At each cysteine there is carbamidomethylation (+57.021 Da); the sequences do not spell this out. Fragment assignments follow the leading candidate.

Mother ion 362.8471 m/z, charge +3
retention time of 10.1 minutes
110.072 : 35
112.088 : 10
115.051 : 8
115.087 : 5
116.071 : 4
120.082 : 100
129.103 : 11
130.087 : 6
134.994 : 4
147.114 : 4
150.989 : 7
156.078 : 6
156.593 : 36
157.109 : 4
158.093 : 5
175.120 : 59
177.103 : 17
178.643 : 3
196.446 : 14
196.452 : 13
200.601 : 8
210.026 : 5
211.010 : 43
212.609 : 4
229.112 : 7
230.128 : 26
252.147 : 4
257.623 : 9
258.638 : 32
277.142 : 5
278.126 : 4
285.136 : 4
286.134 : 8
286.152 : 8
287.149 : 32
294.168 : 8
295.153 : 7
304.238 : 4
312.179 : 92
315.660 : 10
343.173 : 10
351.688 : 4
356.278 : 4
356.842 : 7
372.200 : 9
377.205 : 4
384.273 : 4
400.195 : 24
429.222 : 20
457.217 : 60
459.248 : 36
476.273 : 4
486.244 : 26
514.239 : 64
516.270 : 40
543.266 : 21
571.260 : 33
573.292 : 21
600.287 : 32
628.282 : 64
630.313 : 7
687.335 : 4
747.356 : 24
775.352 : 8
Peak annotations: 175.120 (y1 +R) | 312.179 (y2 +H) | 156.593 (y2(2+)) | 459.248 (y3 +F) | 230.128 (y3(2+)) | 516.270 (y4 +G) | 258.638 (y4(2+)) | 573.292 (y5 +G) | 287.149 (y5(2+)) | 630.313 (y6 +G) | 315.660 (y6(2+)) | 687.335 (y7 +G) | 286.152 (b2 +[Acetyl]-SR) | 343.173 (b3 +G) | 400.195 (b4 +G) | 200.601 (b4(2+)) | 457.217 (b5 +G) | 229.112 (b5(2+)) | 514.239 (b6 +G) | 257.623 (b6(2+)) | 571.260 (b7 +G) | 286.134 (b7(2+)) | 628.282 (b8 +G) | 775.352 (b9 +F) | 157.109 (y1-H2O) | 158.093 (y1-NH3) | 294.168 (y2-H2O) | 295.153 (y2-NH3) | 372.200 (a4) | 429.222 (a5) | 486.244 (a6) | 543.266 (a7) | 600.287 (a8) | 747.356 (a9) | 356.842 (prec-H2O(3+)) | 115.051 (internal GG) | 285.136 (internal FH) | 110.072 (imm H) | 112.088 (imm R-NH3) | 120.082 (imm F)
Suggested sequence: [Acetyl]-SRGGGGGGFHR, probability 99%
Elemental formula: C44H67N19O14 | Measured neutral mass: 1085.519 Da

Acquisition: The sample derives from Homo sapiens. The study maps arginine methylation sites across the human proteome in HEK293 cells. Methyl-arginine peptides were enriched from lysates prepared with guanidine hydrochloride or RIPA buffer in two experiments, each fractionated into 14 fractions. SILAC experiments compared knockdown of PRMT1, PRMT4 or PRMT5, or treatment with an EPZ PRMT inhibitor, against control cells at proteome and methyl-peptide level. Experimental condition: strain: HEK293; material: cells; fraction: 14. The digest was prepared with trypsin. The experiment used HCD for fragmentation.